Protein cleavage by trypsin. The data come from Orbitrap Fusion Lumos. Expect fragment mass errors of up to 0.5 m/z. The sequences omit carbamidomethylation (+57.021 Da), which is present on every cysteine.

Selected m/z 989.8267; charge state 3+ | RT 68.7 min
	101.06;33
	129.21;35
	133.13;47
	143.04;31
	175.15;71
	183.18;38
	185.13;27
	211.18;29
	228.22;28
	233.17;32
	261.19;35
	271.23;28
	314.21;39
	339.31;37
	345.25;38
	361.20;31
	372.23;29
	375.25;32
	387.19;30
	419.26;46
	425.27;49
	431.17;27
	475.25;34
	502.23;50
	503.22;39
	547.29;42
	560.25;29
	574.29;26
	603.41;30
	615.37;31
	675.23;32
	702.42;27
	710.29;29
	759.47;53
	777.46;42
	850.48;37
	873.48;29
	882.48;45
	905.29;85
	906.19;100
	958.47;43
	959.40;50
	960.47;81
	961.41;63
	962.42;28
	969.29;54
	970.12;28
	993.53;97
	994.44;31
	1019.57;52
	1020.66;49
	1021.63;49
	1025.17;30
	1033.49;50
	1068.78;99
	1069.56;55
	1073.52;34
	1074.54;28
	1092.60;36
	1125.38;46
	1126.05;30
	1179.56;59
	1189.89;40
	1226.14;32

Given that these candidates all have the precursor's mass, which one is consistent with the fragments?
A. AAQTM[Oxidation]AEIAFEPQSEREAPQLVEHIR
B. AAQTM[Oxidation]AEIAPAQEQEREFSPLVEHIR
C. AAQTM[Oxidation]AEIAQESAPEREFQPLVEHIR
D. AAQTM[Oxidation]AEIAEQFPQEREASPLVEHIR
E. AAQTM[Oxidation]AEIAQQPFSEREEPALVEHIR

Option E: AAQTM[Oxidation]AEIAQQPFSEREEPALVEHIR. Tally of matched b and y ions: 11 for A, 9 for B, 11 for C, 10 for D and 13 for E.

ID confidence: near certain
Peaks accounted for:
143.04 → b2+
175.15 → y1+
271.23 → b3+
372.23 → b4+
425.27 → y3+
702.42 → b13++ or b7-NH3+
905.29 → y15++
969.29 → y16++
1033.49 → y17++
1068.78 → y18++
1125.38 → y19++
1189.89 → y20++